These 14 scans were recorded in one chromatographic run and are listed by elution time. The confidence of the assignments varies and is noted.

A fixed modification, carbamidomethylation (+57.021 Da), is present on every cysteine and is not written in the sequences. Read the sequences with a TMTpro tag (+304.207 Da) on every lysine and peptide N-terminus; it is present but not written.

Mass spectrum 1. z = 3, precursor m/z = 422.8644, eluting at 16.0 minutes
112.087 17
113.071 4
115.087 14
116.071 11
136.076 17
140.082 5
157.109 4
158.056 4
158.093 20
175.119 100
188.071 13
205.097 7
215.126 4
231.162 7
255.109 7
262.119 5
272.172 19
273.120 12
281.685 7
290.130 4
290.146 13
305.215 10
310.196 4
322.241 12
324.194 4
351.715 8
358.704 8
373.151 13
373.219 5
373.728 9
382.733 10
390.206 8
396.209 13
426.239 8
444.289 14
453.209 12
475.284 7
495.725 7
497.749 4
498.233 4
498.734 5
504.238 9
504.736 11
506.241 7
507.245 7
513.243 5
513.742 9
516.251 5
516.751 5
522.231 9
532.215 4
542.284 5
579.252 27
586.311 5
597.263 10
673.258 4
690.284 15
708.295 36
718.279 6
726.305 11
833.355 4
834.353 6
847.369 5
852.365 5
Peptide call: REGS[Phospho]YDR - near certain, 99%
Molecular formula: C43[13C]7H81N14[15N]2O20P | Error: -1.0 ppm | Precursor neutral mass: 1265.571 Da
Marked peaks:
m/z 175.119: y1
m/z 290.146: y2
m/z 453.209: y3
m/z 231.162: b1++
m/z 324.194: b3++
m/z 157.109: y1-H2O
m/z 158.093: y1-NH3
m/z 273.120: y2-NH3
m/z 522.231: y4-H3PO4
m/z 579.252: y5-H3PO4
m/z 290.130: y5-H3PO4++
m/z 708.295: y6-H3PO4
m/z 358.704: b4-H3PO4++
m/z 497.749: b6-H3PO4++
m/z 390.206: precursor-H3PO4+++
m/z 112.087: immonium R-NH3
m/z 136.076: immonium Y
m/z 305.215: intact tag

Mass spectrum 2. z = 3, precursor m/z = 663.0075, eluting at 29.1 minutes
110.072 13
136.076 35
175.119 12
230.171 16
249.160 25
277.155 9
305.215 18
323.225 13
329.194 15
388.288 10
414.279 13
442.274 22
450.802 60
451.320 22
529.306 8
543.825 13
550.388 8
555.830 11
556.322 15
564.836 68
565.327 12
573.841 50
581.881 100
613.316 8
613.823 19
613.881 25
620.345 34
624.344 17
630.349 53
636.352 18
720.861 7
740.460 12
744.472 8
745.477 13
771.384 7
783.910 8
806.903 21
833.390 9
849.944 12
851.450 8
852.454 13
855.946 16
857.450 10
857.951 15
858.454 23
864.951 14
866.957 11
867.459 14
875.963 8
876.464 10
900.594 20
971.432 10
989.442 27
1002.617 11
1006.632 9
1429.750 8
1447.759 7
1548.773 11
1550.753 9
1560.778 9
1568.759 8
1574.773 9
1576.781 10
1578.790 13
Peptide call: HSCSGSS[Phospho]PPRVK - very likely, 85%; or HSCSGS[Phospho]SPPRVK - long shot, 10%
Too few site-determining ions to place the modification firmly.
Molecular formula: C68[13C]14H138N21[15N]4O27PS | Error: +0.2 ppm | Precursor neutral mass: 1986.001 Da
Marked peaks under the best match:
m/z 451.320: y1
m/z 550.388: y2
m/z 900.594: y5
m/z 450.802: y5++
m/z 442.274: b1
m/z 529.306: b2
m/z 833.390: b5
m/z 1447.759: y11-H3PO4
m/z 989.442: b7-H3PO4
m/z 414.279: a1
m/z 630.349: precursor-H3PO4+++
m/z 110.072: immonium H
m/z 305.215: intact tag

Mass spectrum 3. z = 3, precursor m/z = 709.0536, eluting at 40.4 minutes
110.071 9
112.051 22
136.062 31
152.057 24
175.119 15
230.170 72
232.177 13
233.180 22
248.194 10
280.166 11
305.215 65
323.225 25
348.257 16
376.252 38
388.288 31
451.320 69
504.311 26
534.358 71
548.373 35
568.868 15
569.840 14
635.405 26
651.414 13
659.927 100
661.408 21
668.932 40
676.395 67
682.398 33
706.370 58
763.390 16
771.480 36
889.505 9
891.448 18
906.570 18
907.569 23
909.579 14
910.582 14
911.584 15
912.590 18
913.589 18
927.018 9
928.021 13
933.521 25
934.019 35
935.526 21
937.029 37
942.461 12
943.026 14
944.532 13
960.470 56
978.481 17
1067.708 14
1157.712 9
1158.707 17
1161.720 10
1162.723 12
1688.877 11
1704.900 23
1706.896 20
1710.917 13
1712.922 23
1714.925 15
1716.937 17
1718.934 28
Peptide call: AQSDGQS[Phospho]PSKK - near certain, 99%
Molecular formula: C69[13C]21H153N18[15N]6O31P | Error: -0.4 ppm | Precursor neutral mass: 2124.139 Da
Marked peaks:
m/z 451.320: y1
m/z 1067.708: y4
m/z 534.358: y4++
m/z 376.252: b1
m/z 504.311: b2
m/z 706.370: b4
m/z 763.390: b5
m/z 891.448: b6
m/z 568.868: y5-H3PO4++
m/z 661.408: y7-H3PO4++
m/z 960.470: b7-H3PO4
m/z 348.257: a1
m/z 676.395: precursor-H3PO4+++
m/z 305.215: intact tag

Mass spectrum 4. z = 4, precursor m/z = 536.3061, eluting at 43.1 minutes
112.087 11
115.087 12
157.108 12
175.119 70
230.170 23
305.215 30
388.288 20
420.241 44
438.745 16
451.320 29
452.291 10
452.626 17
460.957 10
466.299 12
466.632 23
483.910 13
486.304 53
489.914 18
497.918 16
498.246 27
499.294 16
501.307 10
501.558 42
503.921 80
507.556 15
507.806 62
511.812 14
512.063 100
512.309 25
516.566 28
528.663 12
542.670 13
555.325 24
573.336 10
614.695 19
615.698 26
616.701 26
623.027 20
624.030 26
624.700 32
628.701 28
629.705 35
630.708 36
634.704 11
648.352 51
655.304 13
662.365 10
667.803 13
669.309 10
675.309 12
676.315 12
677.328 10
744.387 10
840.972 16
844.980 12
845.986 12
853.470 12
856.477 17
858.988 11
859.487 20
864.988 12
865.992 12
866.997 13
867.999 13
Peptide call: DLDKPRRS[Phospho]PTLR - very likely, 90%
Molecular formula: C77[13C]14H159N24[15N]4O28P | Error: -0.7 ppm | Precursor neutral mass: 2141.195 Da
Marked peaks:
m/z 175.119: y1
m/z 486.304: y4
m/z 420.241: b1
m/z 648.352: b3
m/z 157.108: y1-H2O
m/z 555.325: y5-H3PO4
m/z 853.470: y11-NH3++
m/z 511.812: precursor-H3PO4++++
m/z 112.087: immonium R-NH3
m/z 305.215: intact tag

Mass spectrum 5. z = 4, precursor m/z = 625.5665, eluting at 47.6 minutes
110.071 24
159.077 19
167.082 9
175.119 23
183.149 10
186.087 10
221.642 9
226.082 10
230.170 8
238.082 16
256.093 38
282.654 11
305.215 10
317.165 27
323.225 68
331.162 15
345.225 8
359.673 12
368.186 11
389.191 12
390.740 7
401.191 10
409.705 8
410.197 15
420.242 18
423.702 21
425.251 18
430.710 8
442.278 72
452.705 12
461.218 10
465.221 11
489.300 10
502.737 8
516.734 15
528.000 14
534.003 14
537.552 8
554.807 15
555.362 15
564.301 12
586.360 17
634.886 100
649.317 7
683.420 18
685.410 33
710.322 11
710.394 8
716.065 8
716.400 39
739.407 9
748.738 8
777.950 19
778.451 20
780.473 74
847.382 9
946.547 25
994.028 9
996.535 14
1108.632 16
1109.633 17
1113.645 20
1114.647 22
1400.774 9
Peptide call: DAS[Phospho]PGRGSHGQTPSPGALPLGR - long shot, 35%; or DASPGRGSHGQTPS[Phospho]PGALPLGR - long shot, 35%; or DASPGRGSHGQT[Phospho]PSPGALPLGR - long shot, 10%; or DASPGRGS[Phospho]HGQTPSPGALPLGR - long shot, 5%
Too few site-determining ions to place the modification firmly.
Precursor neutral mass: 2498.237 Da
Marked peaks under the best match:
m/z 175.119: y1
m/z 345.225: y3
m/z 442.278: y4
m/z 221.642: y4++
m/z 555.362: y5
m/z 683.420: y7
m/z 780.473: y8
m/z 390.740: y8++
m/z 420.242: b1
m/z 425.251: y4-NH3
m/z 946.547: y10-H2O
m/z 110.071: immonium H
m/z 305.215: intact tag

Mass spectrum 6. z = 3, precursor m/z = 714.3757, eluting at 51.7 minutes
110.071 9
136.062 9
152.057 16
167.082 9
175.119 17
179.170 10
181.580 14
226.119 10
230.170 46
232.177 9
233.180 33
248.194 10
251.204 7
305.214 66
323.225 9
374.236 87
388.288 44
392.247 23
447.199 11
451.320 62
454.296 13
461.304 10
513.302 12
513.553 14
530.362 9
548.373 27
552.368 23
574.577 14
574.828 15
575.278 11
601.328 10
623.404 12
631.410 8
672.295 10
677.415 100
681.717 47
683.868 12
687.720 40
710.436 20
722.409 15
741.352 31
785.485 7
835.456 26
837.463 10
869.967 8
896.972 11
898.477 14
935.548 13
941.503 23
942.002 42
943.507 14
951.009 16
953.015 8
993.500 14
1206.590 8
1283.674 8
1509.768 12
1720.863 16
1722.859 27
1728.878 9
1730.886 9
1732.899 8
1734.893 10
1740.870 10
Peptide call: S[Phospho]PESCSKPEK - very likely, 85%
Molecular formula: C70[13C]21H153N16[15N]6O31PS | Error: -0.2 ppm | Precursor neutral mass: 2140.105 Da
Marked peaks:
m/z 451.320: y1
m/z 677.415: y3
m/z 722.409: y7++
m/z 835.456: y9++
m/z 683.868: b7-H3PO4++
m/z 681.717: precursor-H3PO4+++
m/z 993.500: internal PESCSK
m/z 305.214: intact tag

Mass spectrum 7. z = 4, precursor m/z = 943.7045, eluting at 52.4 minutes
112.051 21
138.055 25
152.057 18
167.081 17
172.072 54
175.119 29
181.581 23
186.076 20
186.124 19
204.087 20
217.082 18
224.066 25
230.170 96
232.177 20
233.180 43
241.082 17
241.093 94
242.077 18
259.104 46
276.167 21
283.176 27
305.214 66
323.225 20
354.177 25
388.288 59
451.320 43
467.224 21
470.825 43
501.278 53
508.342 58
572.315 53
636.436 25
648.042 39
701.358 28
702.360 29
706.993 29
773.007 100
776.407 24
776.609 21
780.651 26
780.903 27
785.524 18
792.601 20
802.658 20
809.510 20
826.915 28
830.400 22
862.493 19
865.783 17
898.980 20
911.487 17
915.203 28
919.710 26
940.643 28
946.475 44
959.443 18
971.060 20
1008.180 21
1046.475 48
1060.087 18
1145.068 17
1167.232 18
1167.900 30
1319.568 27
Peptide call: AKKPEEESESS[Phospho]EEGSESEEEAPAGTR - toss-up, 40%; or AKKPEEESES[Phospho]SEEGSESEEEAPAGTR - long shot, 35%; or AKKPEEES[Phospho]ESSEEGSESEEEAPAGTR - long shot, 5%
Too few site-determining ions to place the modification firmly.
Precursor neutral mass: 3770.789 Da
Marked peaks under the best match:
m/z 175.119: y1
m/z 276.167: y2
m/z 501.278: y5
m/z 572.315: y6
m/z 701.358: y7
m/z 830.400: y8
m/z 959.443: y9
m/z 1046.475: y10
m/z 1319.568: y13
m/z 971.060: b9++
m/z 305.214: intact tag

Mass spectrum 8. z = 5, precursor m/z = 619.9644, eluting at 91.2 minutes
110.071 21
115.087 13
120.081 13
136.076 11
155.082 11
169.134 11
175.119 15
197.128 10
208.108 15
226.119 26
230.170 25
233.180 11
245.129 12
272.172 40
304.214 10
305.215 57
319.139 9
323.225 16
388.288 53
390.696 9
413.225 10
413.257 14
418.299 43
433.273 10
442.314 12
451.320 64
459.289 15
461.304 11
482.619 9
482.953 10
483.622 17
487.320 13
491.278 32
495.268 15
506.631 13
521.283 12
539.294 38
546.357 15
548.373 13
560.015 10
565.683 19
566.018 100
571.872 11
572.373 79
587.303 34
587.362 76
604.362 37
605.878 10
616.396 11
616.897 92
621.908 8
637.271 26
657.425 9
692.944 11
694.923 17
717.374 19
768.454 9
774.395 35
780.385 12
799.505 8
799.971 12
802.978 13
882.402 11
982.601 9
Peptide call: ADIPVKSS[Phospho]PQAAVPYKK - very likely, 85%; or ADIPVKS[Phospho]SPQAAVPYKK - long shot, 15%
Too few site-determining ions to place the modification firmly.
Molecular formula: C114[13C]28H236N25[15N]8O39P | Error: -2.6 ppm | Precursor neutral mass: 3094.786 Da
Marked peaks under the best match:
m/z 451.320: y1
m/z 442.314: y2++
m/z 572.373: y4++
m/z 621.908: y5++
m/z 657.425: y6++
m/z 692.944: y7++
m/z 491.278: b2
m/z 604.362: b3
m/z 616.897: b6++
m/z 694.923: b8-H3PO4++
m/z 136.076: immonium Y
m/z 305.215: intact tag

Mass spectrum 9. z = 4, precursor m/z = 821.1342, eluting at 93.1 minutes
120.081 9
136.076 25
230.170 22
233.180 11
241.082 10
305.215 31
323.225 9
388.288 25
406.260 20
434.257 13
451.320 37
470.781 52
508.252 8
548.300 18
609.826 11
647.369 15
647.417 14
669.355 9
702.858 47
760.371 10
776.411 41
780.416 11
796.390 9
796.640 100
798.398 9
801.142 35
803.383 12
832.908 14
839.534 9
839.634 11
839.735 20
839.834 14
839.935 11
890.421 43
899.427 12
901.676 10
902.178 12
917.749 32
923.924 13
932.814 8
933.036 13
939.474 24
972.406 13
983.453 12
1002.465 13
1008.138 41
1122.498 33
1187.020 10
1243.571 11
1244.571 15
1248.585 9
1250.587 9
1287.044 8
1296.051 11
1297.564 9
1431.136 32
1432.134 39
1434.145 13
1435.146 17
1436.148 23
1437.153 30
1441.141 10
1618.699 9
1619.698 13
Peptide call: ENVEYIEREES[Phospho]DGEYDEFGRK - near certain, 99%
Molecular formula: C126[13C]14H212N31[15N]4O53P | Error: +0.6 ppm | Precursor neutral mass: 3280.508 Da
Marked peaks:
m/z 451.320: y1
m/z 406.260: y4++
m/z 470.781: y5++
m/z 609.826: y7++
m/z 702.858: y9++
m/z 760.371: y10++
m/z 434.257: b1
m/z 548.300: b2
m/z 647.369: b3
m/z 776.411: b4
m/z 939.474: b5
m/z 669.355: b8++
m/z 798.398: b10++
m/z 647.417: y3-NH3
m/z 923.924: y13-H3PO4++
m/z 832.908: b11-H3PO4++
m/z 890.421: b12-H3PO4++
m/z 983.453: b14-H3PO4++
m/z 1122.498: b16-H3PO4++
m/z 1187.020: b17-H3PO4++
m/z 796.640: precursor-H3PO4++++
m/z 120.081: immonium F
m/z 136.076: immonium Y
m/z 305.215: intact tag

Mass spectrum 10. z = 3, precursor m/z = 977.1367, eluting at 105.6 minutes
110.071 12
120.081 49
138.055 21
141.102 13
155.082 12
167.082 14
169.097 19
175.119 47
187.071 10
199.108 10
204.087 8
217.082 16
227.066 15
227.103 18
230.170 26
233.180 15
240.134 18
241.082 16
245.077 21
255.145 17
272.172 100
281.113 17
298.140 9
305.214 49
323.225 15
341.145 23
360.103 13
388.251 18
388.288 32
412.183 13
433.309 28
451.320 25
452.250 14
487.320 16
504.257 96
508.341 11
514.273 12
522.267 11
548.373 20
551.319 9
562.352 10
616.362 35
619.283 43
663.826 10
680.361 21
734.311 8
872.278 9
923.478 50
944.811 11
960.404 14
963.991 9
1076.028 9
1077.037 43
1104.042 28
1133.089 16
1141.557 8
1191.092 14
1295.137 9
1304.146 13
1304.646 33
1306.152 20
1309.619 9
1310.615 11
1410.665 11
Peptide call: M[Oxidation]VEPENAVTITPLRPEDDYS[Phospho]PR - very likely, 90%
Molecular formula: C117[13C]7H199N30[15N]2O45PS | Error: -0.6 ppm | Precursor neutral mass: 2928.388 Da
Marked peaks:
m/z 175.119: y1
m/z 272.172: y2
m/z 452.250: b1
m/z 551.319: b2
m/z 680.361: b3
m/z 255.145: y2-NH3
m/z 504.257: y4-H3PO4
m/z 619.283: y5-H3PO4
m/z 734.311: y6-H3PO4
m/z 960.404: y8-H3PO4
m/z 663.826: y11-H3PO4++
m/z 487.320: b2-CH4SO
m/z 616.362: b3-CH4SO
m/z 341.145: internal PEN
m/z 360.103: internal EDD
m/z 412.183: internal PENA
m/z 305.214: intact tag

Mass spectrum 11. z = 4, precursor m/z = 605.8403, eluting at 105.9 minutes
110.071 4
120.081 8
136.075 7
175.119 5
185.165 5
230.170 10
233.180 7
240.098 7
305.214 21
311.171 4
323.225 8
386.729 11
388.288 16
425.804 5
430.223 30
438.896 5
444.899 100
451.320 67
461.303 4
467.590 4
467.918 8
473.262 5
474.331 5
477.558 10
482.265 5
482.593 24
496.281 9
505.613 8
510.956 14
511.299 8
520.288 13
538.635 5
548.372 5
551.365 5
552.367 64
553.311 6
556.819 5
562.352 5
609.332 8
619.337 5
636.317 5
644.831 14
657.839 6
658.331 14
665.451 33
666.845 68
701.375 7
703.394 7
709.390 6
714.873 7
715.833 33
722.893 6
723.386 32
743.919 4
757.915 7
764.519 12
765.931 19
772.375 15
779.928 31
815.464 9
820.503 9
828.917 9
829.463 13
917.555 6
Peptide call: S[Phospho]TSRDRLDDIIVLTK - toss-up, 50%; or STS[Phospho]RDRLDDIIVLTK - long shot, 25%; or ST[Phospho]SRDRLDDIIVLTK - long shot, 20%
Too few site-determining ions to place the modification firmly.
Precursor neutral mass: 2419.332 Da
Marked peaks under the best match:
m/z 451.320: y1
m/z 552.367: y2
m/z 665.451: y3
m/z 764.519: y4
m/z 715.833: b9++
m/z 477.558: b9+++
m/z 772.375: b10++
m/z 828.917: b11++
m/z 609.332: b8-H3PO4++
m/z 666.845: b9-H3PO4++
m/z 723.386: b10-H3PO4++
m/z 779.928: b11-H3PO4++
m/z 829.463: b12-H3PO4++
m/z 305.214: intact tag

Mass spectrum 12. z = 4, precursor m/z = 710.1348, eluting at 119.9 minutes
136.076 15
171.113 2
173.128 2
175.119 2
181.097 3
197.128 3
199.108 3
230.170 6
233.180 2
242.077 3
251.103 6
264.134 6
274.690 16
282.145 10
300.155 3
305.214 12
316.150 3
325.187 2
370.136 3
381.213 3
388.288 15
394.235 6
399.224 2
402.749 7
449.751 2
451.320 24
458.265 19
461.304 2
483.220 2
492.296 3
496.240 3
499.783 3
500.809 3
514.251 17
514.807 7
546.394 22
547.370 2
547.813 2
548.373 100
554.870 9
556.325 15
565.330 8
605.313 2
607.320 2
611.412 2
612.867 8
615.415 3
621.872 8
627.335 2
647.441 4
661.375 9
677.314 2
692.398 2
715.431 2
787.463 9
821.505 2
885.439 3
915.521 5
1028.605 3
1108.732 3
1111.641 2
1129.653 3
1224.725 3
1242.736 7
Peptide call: EDLLPRTLGQLQPDELS[Phospho]PK - very likely, 90%
Molecular formula: C110[13C]14H208N27[15N]4O41P | Error: -4.6 ppm | Precursor neutral mass: 2836.510 Da
Marked peaks:
m/z 451.320: y1
m/z 548.373: y2
m/z 274.690: y2++
m/z 1028.605: b6
m/z 514.807: b6++
m/z 1129.653: b7
m/z 565.330: b7++
m/z 1242.736: b8
m/z 621.872: b8++
m/z 1111.641: b7-H2O
m/z 556.325: b7-H2O++
m/z 1224.725: b8-H2O
m/z 612.867: b8-H2O++
m/z 171.113: internal LG
m/z 305.214: intact tag

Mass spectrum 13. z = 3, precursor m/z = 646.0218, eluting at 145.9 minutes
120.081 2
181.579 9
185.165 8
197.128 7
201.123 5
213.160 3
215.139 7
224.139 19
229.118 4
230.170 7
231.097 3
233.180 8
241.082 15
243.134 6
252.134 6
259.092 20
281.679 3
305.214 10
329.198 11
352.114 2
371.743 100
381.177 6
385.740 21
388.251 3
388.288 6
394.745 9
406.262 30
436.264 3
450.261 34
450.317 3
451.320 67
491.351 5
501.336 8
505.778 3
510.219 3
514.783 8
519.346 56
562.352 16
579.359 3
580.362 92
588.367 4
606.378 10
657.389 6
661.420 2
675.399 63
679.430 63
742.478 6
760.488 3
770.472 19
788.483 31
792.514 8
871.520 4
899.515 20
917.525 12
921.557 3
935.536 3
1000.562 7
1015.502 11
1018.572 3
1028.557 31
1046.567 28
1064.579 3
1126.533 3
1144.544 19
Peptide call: TISS[Phospho]LEEIVEK - near certain, 98%
Molecular formula: C70[13C]14H145N14[15N]4O30P | Error: -1.4 ppm | Precursor neutral mass: 1935.044 Da
Marked peaks:
m/z 451.320: y1
m/z 580.362: y2
m/z 679.430: y3
m/z 792.514: y4
m/z 921.557: y5
m/z 406.262: b1
m/z 519.346: b2
m/z 606.378: b3
m/z 1015.502: b6
m/z 1144.544: b7
m/z 562.352: y2-H2O
m/z 281.679: y2-H2O++
m/z 661.420: y3-H2O
m/z 388.251: y4-NH3++
m/z 501.336: b2-H2O
m/z 588.367: b3-H2O
m/z 675.399: b4-H3PO4
m/z 788.483: b5-H3PO4
m/z 917.525: b6-H3PO4
m/z 1046.567: b7-H3PO4
m/z 1126.533: b7-H2O
m/z 491.351: a2
m/z 185.165: internal IV-CO
m/z 201.123: internal IS
m/z 213.160: internal IV
m/z 215.139: internal LE-CO
m/z 229.118: internal VE
m/z 231.097: internal EE-CO
m/z 241.082: internal EE-H2O
m/z 243.134: internal LE
m/z 259.092: internal EE
m/z 305.214: intact tag

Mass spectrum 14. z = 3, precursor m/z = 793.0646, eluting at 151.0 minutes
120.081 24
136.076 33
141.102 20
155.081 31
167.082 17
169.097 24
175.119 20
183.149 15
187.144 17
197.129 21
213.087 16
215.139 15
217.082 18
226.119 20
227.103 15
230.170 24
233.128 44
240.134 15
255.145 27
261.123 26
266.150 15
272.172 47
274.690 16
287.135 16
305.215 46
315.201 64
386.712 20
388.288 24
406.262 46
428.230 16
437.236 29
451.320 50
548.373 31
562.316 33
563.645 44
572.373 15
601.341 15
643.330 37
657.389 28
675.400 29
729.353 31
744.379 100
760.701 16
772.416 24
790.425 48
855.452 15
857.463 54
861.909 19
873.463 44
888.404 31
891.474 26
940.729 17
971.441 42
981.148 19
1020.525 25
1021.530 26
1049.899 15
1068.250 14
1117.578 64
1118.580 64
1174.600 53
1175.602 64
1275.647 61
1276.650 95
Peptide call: TSS[Phospho]LDTITGPYLTGQWPR - toss-up, 50%; or TS[Phospho]SLDTITGPYLTGQWPR - toss-up, 45%
Too few site-determining ions to place the modification firmly.
Precursor neutral mass: 2376.172 Da
Marked peaks under the best match:
m/z 175.119: y1
m/z 272.172: y2
m/z 643.330: y5
m/z 744.379: y6
m/z 857.463: y7
m/z 1020.525: y8
m/z 1117.578: y9
m/z 1174.600: y10
m/z 1275.647: y11
m/z 406.262: b1
m/z 888.404: b5
m/z 255.145: y2-NH3
m/z 562.316: b3-H3PO4
m/z 675.400: b4-H3PO4
m/z 790.425: b5-H3PO4
m/z 891.474: b6-H3PO4
m/z 971.441: b6-H2O
m/z 287.135: internal TGQ
m/z 136.076: immonium Y
m/z 305.215: intact tag
m/z 1021.530: y8 M+1
m/z 1118.580: y9 M+1
m/z 1175.602: y10 M+1
m/z 1276.650: y11 M+1

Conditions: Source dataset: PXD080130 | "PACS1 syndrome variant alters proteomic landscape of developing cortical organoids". The sample is from Homo sapiens. The sample: material: cortical organoids. Proteins were digested with trypsin. Acquisition: HCD on Orbitrap Fusion Lumos.